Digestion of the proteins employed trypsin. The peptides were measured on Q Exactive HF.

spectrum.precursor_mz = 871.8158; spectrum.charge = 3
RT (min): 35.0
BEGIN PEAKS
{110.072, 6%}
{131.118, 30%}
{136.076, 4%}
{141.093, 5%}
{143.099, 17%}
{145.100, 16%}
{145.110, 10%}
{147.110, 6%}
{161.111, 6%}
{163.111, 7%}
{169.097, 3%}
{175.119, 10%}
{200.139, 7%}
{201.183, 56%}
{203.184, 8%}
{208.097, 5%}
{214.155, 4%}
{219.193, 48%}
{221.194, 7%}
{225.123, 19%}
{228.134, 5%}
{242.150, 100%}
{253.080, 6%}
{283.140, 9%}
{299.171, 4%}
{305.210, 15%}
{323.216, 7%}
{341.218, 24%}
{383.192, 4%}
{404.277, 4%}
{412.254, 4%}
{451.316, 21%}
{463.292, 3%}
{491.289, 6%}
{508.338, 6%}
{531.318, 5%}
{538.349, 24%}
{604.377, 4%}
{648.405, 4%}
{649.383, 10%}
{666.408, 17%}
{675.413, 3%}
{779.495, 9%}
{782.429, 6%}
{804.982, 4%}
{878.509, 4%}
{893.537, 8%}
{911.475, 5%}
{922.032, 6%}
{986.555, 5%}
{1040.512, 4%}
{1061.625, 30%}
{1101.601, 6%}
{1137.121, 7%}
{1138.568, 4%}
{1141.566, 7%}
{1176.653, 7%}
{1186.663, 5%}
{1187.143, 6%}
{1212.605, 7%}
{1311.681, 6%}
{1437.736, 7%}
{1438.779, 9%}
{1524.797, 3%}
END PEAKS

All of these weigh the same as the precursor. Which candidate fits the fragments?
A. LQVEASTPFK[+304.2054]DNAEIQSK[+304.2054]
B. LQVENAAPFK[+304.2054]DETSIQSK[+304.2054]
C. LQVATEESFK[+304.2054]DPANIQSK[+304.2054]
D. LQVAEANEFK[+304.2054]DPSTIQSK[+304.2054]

Option C. b and y ions matched in the spectrum: 8 for A, 8 for B, 18 for C and 10 for D.

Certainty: confident, 99%
What each peak is:
- 451.316: y1
- 538.349: y2
- 666.408: y3
- 779.495: y4
- 893.537: y5
- 1061.625: y7
- 531.318: y7(2+)
- 1176.653: y8
- 804.982: y9(2+)
- 878.509: y10(2+)
- 922.032: y11(2+)
- 986.555: y12(2+)
- 1101.601: y14(2+)
- 1137.121: y15(2+)
- 1186.663: y16(2+)
- 242.150: b2
- 341.218: b3
- 412.254: b4
- 648.405: y3-18
- 649.383: y3-17
- 225.123: b2-17
- 214.155: a2
- 169.097: internal-PA
- 200.139: internal-QV-28
- 228.134: internal-QV
- 283.140: internal-PAN
- 299.171: internal-QVA